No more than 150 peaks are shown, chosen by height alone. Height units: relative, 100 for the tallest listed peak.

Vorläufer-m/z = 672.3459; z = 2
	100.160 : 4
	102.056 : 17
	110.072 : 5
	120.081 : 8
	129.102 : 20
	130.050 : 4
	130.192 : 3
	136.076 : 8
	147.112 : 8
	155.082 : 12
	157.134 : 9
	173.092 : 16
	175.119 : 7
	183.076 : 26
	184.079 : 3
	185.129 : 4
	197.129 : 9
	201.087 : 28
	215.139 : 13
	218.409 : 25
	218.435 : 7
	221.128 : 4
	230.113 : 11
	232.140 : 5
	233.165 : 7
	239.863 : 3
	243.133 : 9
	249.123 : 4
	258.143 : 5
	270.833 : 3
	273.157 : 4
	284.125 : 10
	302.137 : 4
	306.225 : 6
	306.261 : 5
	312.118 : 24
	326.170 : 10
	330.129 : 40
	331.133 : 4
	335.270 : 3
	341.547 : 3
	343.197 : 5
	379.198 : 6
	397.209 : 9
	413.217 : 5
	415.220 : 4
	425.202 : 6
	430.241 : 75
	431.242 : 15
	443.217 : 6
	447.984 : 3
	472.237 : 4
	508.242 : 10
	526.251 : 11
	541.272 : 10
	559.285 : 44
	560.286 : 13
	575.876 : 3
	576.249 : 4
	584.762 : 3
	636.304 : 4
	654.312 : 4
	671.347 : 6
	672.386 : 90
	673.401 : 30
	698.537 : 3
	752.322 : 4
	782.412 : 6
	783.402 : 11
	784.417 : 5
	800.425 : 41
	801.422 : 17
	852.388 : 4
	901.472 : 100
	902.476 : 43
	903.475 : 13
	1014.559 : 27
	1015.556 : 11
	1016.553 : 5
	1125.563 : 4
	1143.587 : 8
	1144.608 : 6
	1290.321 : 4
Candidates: {"EAEITQIEPTGR": "almost certain"}
Elemental formula: C56H94N16O22 | Calculated monoisotopic mass: 1342.6729 Da | Matched intensity: 65% | Bonds covered: 8 of 11 | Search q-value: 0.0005 | Taxon: Mus musculus | Order taken from the database: E1-A2, Q6-I7, P9-T10
Fragment assignments: 102.06 a1; 173.09 a2; 175.12 y1; 183.08 b2-18; 184.08 b2-18 13C; 197.13 int(IT-18); 201.09 b2; 215.14 int(IT); 230.11 int(TQ); 232.14 y2; 243.13 int(EI); 302.14 a3; 312.12 b3-18; 330.13 b3; 331.13 b3 13C; 343.20 int(ITQ); 413.22 y4-17; 415.22 a4; 425.20 b4-18; 430.24 y4; 431.24 y4 13C; 443.22 b4; 472.24 int(EITQ); 526.25 b5-18; 541.27 y5-18; 559.29 y5; 560.29 y5 13C; 654.31 b6-18; 782.41 y7-18; 783.40 y7-17; 800.43 y7; 801.42 y7 13C; 901.47 y8; 902.48 y8 13C; 903.48 y8 13C2; 1014.56 y9; 1015.56 y9 13C; 1016.55 y9 13C2; 1143.59 y10

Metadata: Species sampled: Mus musculus. The study asks which chromatin remodelers associate with histone variant H3.3 and the clock factor CLOCK-BMAL1 in mouse liver across the circadian cycle and without PER-mediated negative feedback. H3.3 nucleosome complexes were natively purified by HA-tag pull-down from liver nuclei of FLAG-HA-H3.3A mice at CT8 and CT20 and from FLAG-HA-H3.3A Per1/Per2 knockout mice at CT20. Untagged wild-type livers served as the negative control; two biological replicates per condition were each injected in triplicate. The sample: material: liver nuclei (MNase-digested chromatin extract); genotype: FLAG-HA-H3.3A heterozygous; treatment: native anti-HA pull-down (bait FLAG-HA-H3.3A nucleosomes); time: CT20; setting: constant darkness after 12 h light-dark entrainment. Digestion enzyme: trypsin. Measurements were performed with Q Exactive HF as the instrument.